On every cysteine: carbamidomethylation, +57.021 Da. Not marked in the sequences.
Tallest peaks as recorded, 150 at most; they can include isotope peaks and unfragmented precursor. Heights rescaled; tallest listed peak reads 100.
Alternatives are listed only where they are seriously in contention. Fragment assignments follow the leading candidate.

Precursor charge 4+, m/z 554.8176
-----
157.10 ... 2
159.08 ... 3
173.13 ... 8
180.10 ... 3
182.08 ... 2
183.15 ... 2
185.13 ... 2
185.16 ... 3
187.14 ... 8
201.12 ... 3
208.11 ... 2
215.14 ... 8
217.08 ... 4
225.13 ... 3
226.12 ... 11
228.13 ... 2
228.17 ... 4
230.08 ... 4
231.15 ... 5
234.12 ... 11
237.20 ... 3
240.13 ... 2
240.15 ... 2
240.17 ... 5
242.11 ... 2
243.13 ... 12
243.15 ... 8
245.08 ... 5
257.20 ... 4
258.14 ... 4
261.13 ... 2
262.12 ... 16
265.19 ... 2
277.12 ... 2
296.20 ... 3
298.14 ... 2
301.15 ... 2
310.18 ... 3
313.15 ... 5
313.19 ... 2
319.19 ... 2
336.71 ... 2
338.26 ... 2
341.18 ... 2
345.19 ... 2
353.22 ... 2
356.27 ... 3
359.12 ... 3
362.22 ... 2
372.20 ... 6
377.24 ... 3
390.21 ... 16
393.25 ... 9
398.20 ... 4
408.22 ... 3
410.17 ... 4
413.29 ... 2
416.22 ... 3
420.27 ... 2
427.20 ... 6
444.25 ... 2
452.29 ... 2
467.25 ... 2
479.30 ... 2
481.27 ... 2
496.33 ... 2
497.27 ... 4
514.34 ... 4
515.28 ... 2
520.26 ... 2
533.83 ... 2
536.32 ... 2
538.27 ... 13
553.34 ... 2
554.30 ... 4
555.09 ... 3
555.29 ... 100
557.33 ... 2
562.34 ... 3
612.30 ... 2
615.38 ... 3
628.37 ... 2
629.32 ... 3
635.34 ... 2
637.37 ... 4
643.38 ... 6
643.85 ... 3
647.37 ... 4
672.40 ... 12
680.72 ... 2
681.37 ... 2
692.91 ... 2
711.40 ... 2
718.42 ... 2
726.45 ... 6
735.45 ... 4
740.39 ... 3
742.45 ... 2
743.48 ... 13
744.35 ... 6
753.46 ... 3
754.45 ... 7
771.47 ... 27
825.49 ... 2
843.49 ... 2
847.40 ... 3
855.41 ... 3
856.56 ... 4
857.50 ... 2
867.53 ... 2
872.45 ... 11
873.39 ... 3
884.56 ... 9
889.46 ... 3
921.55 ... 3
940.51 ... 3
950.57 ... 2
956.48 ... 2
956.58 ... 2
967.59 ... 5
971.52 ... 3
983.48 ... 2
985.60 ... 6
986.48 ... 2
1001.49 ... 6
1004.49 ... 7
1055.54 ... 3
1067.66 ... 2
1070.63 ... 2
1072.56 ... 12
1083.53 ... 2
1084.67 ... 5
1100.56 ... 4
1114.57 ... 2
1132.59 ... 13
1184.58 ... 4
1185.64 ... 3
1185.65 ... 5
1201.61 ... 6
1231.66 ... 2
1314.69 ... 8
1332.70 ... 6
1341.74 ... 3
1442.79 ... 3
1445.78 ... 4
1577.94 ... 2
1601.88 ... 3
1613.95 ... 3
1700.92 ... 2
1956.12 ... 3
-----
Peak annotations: y8+ 889.46; y9+ +D 1004.49; y10+ +K 1132.59; y11+ +V 1231.66; y12+ +T 1332.70; y13+ +I 1445.78; y15+ +GV 1601.88; b2+ +KK 257.20; b3+ +V 356.27; b4+ +G 413.29; b5+ +T 514.34; b6+ +T 615.38; b7+ +G 672.40; b7++ 336.71; b8+ +V 771.47; b9+ +I 884.56; b10+ +T 985.60; b11+ +V 1084.67; b14++ +KDG 692.91; b16+ +KT 1613.95; b19+ +LND 1956.12; y2-H2O+ 243.13; y9-H2O+ 986.48; y10-H2O+ 1114.57; y12-H2O+ 1314.69; b2-NH3+ 240.17; b3-H2O+ 338.26; b5-H2O+ 496.33; b8-H2O+ 753.46; b8-NH3+ 754.45; b8-H2O++ 377.24; b9-NH3+ 867.53; b10-H2O+ 967.59; b11-H2O++ 533.83; a8+ 743.48; a9+ 856.56; VGT-H2O internal 240.13; VGT internal 258.14; KDG internal 301.15; NDE internal 359.12; TVKD internal 444.25
Top hit: KKVGTTGVITVKDGKTLNDEL - 99%
PTMs: none
Calculated monoisotopic mass: 2215.2424 Da
Error: -0.5 ppm
Bond coverage: 15 of 20
From protein: Chaperonin homolog Hsp-60, mitochondrial (hsp-60, P50140)
Position in protein: 182-202
Protein's organism: Caenorhabditis elegans
Cleavage: one end was not made by the enzyme
Residues whose order the peaks leave open: K15-T16, L17-D19, E20-L21

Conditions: The biological source of the sample is Caenorhabditis elegans. Sample details: strain: syp-4::ha(ie29); gfp::cosa-1(meIs8); genotype: HA-tagged SYP-4, GFP-tagged COSA-1; material: meiotic nuclei from germline; time: young adult (48 hours after L1); medium: peptone-enriched nematode growth medium with E. coli OP50; treatment: bait: anti-HA antibody (SYP-4::HA); extract: anti-HA immunoprecipitation, in-gel digestion. The proteins underwent chymotrypsin digestion.